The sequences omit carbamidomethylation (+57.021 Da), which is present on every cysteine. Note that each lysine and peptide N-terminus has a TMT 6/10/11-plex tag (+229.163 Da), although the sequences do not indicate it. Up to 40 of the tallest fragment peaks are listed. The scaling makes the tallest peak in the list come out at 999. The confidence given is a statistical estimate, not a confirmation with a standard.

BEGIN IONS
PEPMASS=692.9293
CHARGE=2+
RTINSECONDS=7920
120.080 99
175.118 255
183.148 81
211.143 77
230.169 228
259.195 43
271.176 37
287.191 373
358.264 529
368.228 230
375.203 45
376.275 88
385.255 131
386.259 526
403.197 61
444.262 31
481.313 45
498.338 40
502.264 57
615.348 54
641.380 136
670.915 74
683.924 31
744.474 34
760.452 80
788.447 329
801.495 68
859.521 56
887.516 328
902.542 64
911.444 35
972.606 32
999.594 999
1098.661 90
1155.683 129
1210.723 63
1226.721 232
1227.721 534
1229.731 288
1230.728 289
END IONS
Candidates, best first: {"GVPTGFVLPIR": "very strong"}
Chemical formula: C63[13C]4H110N15[15N]O15
Precursor mass error: -0.0 ppm
Bond coverage: 9 of 10
Source protein: C-1-tetrahydrofolate synthase, cytoplasmic (MTHFD1, A0ABI8A560)
Location: 879-889
Neutral mass: 1383.844 Da
Order not fixed by the main ion series: P9-I10
Marked peaks: y1 (175.118); y3 (385.255); y4 (498.338); y6 (744.474); y7 (801.495); y8 (902.542); y9 (999.594); y10 (1098.661); b1 (287.191); b2 (386.259); b5 (641.380); b6 (788.447); b7 (887.516); y2-NH3 (271.176); y3-NH3 (368.228); y4-NH3 (481.313); a1 (259.195); a2 (358.264); a6 (760.452); a7 (859.521); precursor-H2O++ (683.924); int(LP-CO) (183.148); int(LP) (211.143); int(PTGF) (403.197); int(PTGFV) (502.264); int(PTGFVL) (615.348); imm. F (120.080); tag ion (230.169)

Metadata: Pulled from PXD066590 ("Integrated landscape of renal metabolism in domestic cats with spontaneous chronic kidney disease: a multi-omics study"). The sample originates from Felis catus. Digestion protease: trypsin. The instrument in this experiment was Orbitrap Fusion Lumos.